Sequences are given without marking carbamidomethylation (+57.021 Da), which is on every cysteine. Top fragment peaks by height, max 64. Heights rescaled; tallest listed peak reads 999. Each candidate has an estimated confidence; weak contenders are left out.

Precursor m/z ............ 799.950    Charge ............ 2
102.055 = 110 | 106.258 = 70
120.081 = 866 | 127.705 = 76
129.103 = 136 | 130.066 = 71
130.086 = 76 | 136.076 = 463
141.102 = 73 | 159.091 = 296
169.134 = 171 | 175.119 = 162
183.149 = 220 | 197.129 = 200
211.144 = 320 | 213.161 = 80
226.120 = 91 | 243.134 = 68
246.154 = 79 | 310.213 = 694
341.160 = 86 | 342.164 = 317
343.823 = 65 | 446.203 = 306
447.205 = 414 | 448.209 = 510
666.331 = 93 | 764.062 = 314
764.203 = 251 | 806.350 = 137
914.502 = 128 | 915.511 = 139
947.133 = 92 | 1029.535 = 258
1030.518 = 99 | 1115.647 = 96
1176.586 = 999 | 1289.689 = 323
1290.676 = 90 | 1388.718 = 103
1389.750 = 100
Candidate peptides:
1. LPVLFDIEQIQQR - 99%
PTMs: none | Molecular formula: C73H119N19O21 | Calculated monoisotopic mass: 1597.8828 Da | Explained intensity: 40% | Backbone bonds with an ion: 5 of 12 | Organism: Trypanosoma brucei | Observed mass: 1597.885 Da | Order not fixed by the main ion series: L1-P2, L4-F5, I7-Q12
Fragment matches:
102.055 = 110 <Imm-E> | 106.258 = 70 <unknown>
120.081 = 866 <Imm-F> | 127.705 = 76 <unknown>
129.103 = 136 <unknown> | 130.066 = 71 <unknown>
130.086 = 76 <unknown> | 136.076 = 463 <unknown>
141.102 = 73 <unknown> | 159.091 = 296 <unknown>
169.134 = 171 <int PV-CO> | 175.119 = 162 <y1>
183.149 = 220 <a2> | 197.129 = 200 <int PV>
211.144 = 320 <b2> | 213.161 = 80 <int VL>
226.120 = 91 <unknown> | 243.134 = 68 <int IE>
246.154 = 79 <unknown> | 310.213 = 694 <b3>
341.160 = 86 <unknown> | 342.164 = 317 <unknown>
343.823 = 65 <unknown> | 446.203 = 306 <unknown>
447.205 = 414 <unknown> | 448.209 = 510 <unknown>
666.331 = 93 <unknown> | 764.062 = 314 <unknown>
764.203 = 251 <unknown> | 806.350 = 137 <unknown>
914.502 = 128 <y7> | 915.511 = 139 <y7 isotope>
947.133 = 92 <unknown> | 1029.535 = 258 <y8>
1030.518 = 99 <unknown> | 1115.647 = 96 <unknown>
1176.586 = 999 <unknown> | 1289.689 = 323 <y10>
1290.676 = 90 <unknown> | 1388.718 = 103 <unknown>
1389.750 = 100 <unknown>

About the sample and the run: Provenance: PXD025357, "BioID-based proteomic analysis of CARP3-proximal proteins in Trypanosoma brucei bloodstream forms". This one is from Trypanosoma brucei. Experimental condition: material: cells; time: bloodstream form. The proteins were cleaved with trypsin. MS/MS acquired on Q Exactive. The software merged each recognised isotope cluster into one peak at charge 1.